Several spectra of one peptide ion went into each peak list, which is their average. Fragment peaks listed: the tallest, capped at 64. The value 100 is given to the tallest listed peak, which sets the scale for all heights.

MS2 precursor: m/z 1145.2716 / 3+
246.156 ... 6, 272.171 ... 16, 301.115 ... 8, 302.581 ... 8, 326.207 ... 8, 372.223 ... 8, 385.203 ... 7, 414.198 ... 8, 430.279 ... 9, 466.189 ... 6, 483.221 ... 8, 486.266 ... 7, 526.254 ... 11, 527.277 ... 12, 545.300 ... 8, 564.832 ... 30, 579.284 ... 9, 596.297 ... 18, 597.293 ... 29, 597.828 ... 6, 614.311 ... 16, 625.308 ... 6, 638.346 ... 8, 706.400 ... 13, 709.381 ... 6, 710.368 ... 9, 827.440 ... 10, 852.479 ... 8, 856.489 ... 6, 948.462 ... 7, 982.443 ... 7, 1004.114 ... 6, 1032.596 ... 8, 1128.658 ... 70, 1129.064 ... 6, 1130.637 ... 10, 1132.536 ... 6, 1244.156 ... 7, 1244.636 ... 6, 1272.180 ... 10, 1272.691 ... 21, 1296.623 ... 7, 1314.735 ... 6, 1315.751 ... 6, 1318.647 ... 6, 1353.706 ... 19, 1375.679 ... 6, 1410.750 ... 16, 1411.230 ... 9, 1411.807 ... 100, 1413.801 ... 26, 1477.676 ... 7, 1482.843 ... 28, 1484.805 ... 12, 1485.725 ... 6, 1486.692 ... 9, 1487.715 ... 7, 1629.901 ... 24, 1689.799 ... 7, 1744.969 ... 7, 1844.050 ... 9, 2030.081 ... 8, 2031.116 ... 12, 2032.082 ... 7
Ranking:
* SLIDN(+0.98)ALYGTQQVADTLFAPSVPYANLGLKPR (tentative)
* SLIDNALYGTQ(+0.98)QVADTLFAPSVPYANLGLKPR (speculative)
* SLIDNALYGTQQ(+0.98)VADTLFAPSVPYANLGLKPR (speculative)
Localization is not certain.
Labelled peaks (top candidate): 272.17: y2, 414.20: internal-QVAD, 526.25: b5-H2O, 564.83: y10²⁺, 597.29: b6-H2O, 706.40: y13²⁺, 710.37: b7-H2O, 948.46: b9, 1128.66: y10, 1272.18: y24²⁺, 1272.69: y24²⁺ iso1, 1314.74: y12, 1315.75: y12 iso1, 1353.71: y25²⁺, 1411.81: y13, 1482.84: y14, 1629.90: y15, 1844.05: y17, 2030.08: y19, 2031.12: y19 iso1

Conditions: This one is from Escherichia coli. Fragmentation: HCD.